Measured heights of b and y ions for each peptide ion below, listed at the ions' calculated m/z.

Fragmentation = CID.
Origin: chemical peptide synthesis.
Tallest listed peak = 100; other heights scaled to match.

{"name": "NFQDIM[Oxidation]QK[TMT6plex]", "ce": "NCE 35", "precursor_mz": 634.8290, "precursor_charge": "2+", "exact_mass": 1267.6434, "m_z": [262.1186, 376.2757, 390.1772, 504.3343, 505.2041, 577.8075, 618.2882, 651.3697, 764.4538, 765.3236, 879.4807, 893.3822, 1007.5393], "relInt": [6.4, 55.3, 8.5, 51.1, 100.0, 19.2, 63.8, 38.3, 14.9, 31.9, 19.2, 8.5, 6.4], "assignment": ["b2", "y1", "b3", "y2", "b4", "y7^2", "b5", "y3", "y4", "b6", "y5", "b7", "y6"]}

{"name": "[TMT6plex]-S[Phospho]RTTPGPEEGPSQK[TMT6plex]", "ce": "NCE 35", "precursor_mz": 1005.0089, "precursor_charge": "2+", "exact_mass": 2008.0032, "m_z": [376.2757, 397.1686, 502.2665, 504.3343, 553.2697, 568.2709, 579.3036, 591.3663, 627.8300, 654.3174, 661.3030, 678.3538, 688.4191, 709.8293, 728.8777, 745.4406, 753.3454, 755.3651, 806.9282, 817.3746, 852.4178, 874.4832, 909.4393, 1100.5785, 1135.5347, 1157.6000, 1254.6527, 1264.5773, 1321.5986, 1355.7004, 1418.6515, 1456.7480, 1505.6835, 1612.8492, 1633.7421], "relInt": [18.0, 3.0, 4.0, 7.0, 3.0, 3.0, 1.0, 8.0, 3.0, 5.0, 13.0, 4.0, 15.0, 4.0, 4.0, 79.0, 10.0, 14.0, 22.0, 43.0, 4.0, 28.0, 10.0, 16.0, 13.0, 5.0, 100.0, 20.0, 5.0, 7.0, 3.0, 6.0, 2.0, 3.0, 4.0], "assignment": ["y1", "b1", "y7^2", "y2", "b2", "b8^2", "y9^2", "y3", "y10^2", "b3", "b10^2", "y11^2", "y4", "b11^2", "y12^2", "y5", "b12^2", "b4", "y13^2", "b13^2", "b5", "y6", "b6", "y8", "b8", "y9", "y10", "b9", "b10", "y11", "b11", "y12", "b12", "y13", "b13"]}

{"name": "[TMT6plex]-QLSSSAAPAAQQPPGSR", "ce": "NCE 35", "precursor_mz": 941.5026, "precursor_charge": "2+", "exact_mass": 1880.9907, "m_z": [358.2288, 416.2252, 471.3128, 513.2780, 540.2833, 558.3448, 641.3365, 645.3769, 732.4089, 769.3951, 803.4460, 840.4323, 874.4832, 911.4694, 971.5359, 1008.5221, 1042.5730, 1079.5592, 1113.6101, 1150.5963, 1237.6284, 1241.6687, 1324.6604, 1369.7273, 1411.6924, 1466.7800, 1524.7765, 1707.8864], "relInt": [23.0, 6.0, 19.0, 52.0, 3.0, 17.0, 10.0, 13.0, 19.0, 9.0, 47.0, 13.0, 88.0, 7.0, 3.0, 100.0, 10.0, 38.0, 12.0, 25.0, 25.0, 17.0, 24.0, 63.0, 38.0, 4.0, 34.0, 5.0], "assignment": ["b1", "y4", "b2", "y5", "y11^2", "b3", "y6", "b4", "b5", "y7", "b6", "y8", "b7", "y9", "b8", "y10", "b9", "y11", "b10", "y12", "y13", "b11", "y14", "b12", "y15", "b13", "y16", "b16"]}

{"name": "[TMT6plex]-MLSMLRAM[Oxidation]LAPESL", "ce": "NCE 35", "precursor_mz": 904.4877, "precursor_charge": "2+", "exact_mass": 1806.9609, "m_z": [361.2107, 445.2293, 474.2948, 516.2664, 558.8077, 561.3268, 590.3161, 646.8582, 682.3767, 692.3672, 776.3859, 795.4244, 805.4514, 838.9404, 961.5524, 1003.5241, 1032.5896, 1116.6082, 1179.6250, 1247.6487, 1292.7090, 1334.6807, 1363.7461, 1447.7648, 1589.8416], "relInt": [9.5, 57.1, 14.3, 14.3, 4.8, 9.5, 9.5, 23.8, 61.9, 14.3, 4.8, 100.0, 14.3, 85.7, 14.3, 9.5, 4.8, 9.5, 4.8, 9.5, 14.3, 9.5, 61.9, 9.5, 4.8], "assignment": ["b1", "y4", "b2", "y5", "y10^2", "b3", "b8^2", "b9^2", "b10^2", "b4", "y7", "b12^2", "b5", "b13^2", "b6", "y9", "b7", "y10", "b8", "y11", "b9", "y12", "b10", "y13", "b12"]}

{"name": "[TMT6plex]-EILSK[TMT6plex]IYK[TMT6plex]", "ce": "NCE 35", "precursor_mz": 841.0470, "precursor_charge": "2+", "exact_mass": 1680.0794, "m_z": [359.2128, 376.2757, 472.2969, 505.3441, 515.3391, 539.3391, 548.8602, 571.8811, 585.3809, 605.4022, 652.4232, 653.4128, 661.9442, 672.4130, 1009.6810, 1029.6709, 1096.7130, 1142.7549, 1209.7971, 1305.8182, 1322.8812], "relInt": [67.0, 50.0, 61.0, 10.0, 18.0, 81.0, 20.0, 23.0, 60.0, 32.0, 65.0, 46.0, 100.0, 23.0, 36.0, 57.0, 97.0, 72.0, 71.0, 52.0, 44.0], "assignment": ["b1", "y1", "b2", "y4^2", "b5^2", "y2", "y5^2", "b6^2", "b3", "y6^2", "y3", "b7^2", "y7^2", "b4", "y4", "b5", "y5", "b6", "y6", "b7", "y7"]}